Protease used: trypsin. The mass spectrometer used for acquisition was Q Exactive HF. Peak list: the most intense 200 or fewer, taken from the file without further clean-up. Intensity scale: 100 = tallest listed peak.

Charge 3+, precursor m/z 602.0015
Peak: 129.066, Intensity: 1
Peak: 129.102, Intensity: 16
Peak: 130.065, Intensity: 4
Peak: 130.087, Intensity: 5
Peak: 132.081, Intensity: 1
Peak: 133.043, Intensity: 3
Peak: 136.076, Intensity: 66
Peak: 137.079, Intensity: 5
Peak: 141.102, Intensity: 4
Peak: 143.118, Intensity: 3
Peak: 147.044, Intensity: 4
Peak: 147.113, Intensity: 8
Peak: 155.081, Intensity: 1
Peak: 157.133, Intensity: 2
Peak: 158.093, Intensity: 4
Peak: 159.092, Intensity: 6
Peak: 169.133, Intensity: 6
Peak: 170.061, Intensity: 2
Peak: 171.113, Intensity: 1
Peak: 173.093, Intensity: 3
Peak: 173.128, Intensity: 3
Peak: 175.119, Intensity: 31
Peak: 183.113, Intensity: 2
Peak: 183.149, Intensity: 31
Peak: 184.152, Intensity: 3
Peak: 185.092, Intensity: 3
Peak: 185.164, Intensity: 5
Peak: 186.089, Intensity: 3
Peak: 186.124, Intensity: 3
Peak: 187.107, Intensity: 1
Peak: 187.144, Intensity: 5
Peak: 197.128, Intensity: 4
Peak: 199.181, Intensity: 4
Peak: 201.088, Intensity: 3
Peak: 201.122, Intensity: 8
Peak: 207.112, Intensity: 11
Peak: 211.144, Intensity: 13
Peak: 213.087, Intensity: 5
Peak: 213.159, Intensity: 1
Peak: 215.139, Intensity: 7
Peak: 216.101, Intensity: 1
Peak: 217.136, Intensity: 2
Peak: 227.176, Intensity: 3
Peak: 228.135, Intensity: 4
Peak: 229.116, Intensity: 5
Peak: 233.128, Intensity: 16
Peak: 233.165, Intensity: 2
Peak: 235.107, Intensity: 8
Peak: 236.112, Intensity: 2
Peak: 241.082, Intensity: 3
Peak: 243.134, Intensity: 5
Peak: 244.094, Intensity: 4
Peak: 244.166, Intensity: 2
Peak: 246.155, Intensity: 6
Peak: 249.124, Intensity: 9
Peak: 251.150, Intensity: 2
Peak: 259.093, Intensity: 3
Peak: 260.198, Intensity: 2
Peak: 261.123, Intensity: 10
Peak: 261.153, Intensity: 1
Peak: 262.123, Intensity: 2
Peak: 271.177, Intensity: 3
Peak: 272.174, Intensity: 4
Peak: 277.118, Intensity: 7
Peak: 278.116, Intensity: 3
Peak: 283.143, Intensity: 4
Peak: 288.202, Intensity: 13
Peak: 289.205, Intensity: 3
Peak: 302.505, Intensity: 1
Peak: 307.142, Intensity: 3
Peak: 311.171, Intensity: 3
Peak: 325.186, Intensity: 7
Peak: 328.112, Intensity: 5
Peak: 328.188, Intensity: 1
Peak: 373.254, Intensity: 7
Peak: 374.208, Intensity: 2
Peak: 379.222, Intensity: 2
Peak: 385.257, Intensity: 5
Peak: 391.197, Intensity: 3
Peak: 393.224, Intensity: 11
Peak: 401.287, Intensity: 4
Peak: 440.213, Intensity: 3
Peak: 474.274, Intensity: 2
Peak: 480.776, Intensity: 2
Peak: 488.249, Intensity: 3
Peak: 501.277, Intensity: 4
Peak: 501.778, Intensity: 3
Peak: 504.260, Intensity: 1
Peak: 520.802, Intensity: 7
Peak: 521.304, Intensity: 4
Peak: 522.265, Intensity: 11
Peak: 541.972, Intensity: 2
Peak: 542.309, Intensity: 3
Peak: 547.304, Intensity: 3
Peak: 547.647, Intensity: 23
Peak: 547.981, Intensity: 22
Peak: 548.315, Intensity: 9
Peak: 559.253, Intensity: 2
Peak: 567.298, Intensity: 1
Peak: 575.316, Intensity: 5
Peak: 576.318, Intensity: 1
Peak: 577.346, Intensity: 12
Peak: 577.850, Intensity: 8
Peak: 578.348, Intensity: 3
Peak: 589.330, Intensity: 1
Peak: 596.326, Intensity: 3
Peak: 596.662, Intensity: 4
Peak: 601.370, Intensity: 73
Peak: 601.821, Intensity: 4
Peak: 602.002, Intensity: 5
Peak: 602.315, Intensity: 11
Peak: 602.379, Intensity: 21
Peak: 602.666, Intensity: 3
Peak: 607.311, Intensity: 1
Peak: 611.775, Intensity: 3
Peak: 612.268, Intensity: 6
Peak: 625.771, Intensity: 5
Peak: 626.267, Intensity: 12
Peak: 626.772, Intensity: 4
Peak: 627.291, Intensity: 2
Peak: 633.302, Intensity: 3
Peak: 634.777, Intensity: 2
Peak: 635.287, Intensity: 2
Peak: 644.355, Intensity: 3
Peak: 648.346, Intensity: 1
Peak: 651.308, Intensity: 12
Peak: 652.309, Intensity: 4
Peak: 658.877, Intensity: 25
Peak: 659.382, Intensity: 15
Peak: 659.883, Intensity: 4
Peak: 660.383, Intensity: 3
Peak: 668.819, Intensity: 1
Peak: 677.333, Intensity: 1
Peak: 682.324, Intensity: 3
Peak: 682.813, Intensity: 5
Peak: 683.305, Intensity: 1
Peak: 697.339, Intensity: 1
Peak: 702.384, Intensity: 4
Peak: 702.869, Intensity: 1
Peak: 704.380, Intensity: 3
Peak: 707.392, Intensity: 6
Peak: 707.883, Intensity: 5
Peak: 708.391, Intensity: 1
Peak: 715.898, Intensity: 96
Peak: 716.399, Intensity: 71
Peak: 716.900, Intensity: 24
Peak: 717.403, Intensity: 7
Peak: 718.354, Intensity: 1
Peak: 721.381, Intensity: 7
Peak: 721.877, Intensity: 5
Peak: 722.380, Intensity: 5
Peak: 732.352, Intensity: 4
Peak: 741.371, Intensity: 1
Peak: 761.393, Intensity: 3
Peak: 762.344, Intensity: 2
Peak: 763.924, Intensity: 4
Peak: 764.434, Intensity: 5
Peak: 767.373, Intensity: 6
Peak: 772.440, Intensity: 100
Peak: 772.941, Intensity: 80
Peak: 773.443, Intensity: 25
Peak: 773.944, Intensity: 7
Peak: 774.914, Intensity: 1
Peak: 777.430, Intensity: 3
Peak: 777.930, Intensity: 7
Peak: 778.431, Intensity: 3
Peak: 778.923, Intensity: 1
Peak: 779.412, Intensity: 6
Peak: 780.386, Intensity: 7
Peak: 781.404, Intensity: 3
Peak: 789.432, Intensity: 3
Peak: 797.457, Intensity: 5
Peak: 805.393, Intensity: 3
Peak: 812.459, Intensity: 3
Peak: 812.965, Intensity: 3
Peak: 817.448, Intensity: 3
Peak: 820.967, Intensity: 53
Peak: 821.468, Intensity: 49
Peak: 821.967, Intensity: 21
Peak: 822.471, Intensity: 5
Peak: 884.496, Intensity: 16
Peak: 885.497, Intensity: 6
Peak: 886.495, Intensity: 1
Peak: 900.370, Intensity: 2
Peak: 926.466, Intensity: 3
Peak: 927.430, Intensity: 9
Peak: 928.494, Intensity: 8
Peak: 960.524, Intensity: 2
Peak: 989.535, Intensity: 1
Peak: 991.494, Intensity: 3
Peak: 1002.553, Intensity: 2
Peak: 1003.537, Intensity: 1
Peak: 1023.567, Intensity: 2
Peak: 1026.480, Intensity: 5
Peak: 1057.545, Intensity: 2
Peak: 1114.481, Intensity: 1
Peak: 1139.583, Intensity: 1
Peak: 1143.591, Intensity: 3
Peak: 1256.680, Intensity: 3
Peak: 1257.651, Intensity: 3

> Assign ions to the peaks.
Y immonium: 136.076
Y immonium isotope: 137.079
y1-NH3+: 158.093
W immonium: 159.092
int(AE-CO): 173.093
y1+: 175.119
int(PL-CO): 183.149
int(PL-CO) isotope: 184.152
int(LL-CO): 199.181
int(AE): 201.088
int(PL): 211.144
int(EL-CO): 215.139
int(LL): 227.176
int(LN): 228.135
a2+: 233.128
int(EL): 243.134
b2+: 261.123
y2-NH3+: 271.177
y2+: 288.202
y2+ isotope: 289.205
int(PLN): 325.186
b3+: 374.208
int(LNY): 391.197
y3+: 401.287
b4+: 488.249
y8++: 520.802
y8++ isotope: 521.304
y13+++: 547.647
y13+++ isotope: 547.981
y13+++ 2nd isotope: 548.315
y9++: 577.346
y9++ isotope: 577.850
y9++ 2nd isotope: 578.348
precursor-NH3+++: 596.326
precursor-NH3+++ isotope: 596.662
precursor+++: 602.002
b5-H2O+: 633.302
b5+: 651.308
b5+ isotope: 652.309
y10++: 658.877
y10++ isotope: 659.382
y10++ 2nd isotope: 659.883
y10++ 3rd isotope: 660.383
y11-NH3++: 707.392
y11++: 715.898
y11++ isotope: 716.399
y11++ 2nd isotope: 716.900
y11++ 3rd isotope: 717.403
y12-NH3++: 763.924
y12++: 772.440
y12++ isotope: 772.941
y12++ 2nd isotope: 773.443
y12++ 3rd isotope: 773.944
y13-NH3++: 812.459
y13-NH3++ isotope: 812.965
y13++: 820.967
y13++ isotope: 821.468
y13++ 2nd isotope: 821.967
y13++ 3rd isotope: 822.471
y7+: 884.496
y7+ isotope: 885.497
y7+ 2nd isotope: 886.495
y8-NH3+: 1023.567
b10-NH3+: 1257.651

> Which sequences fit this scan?
YPLNYIRPWAELLR - 0.99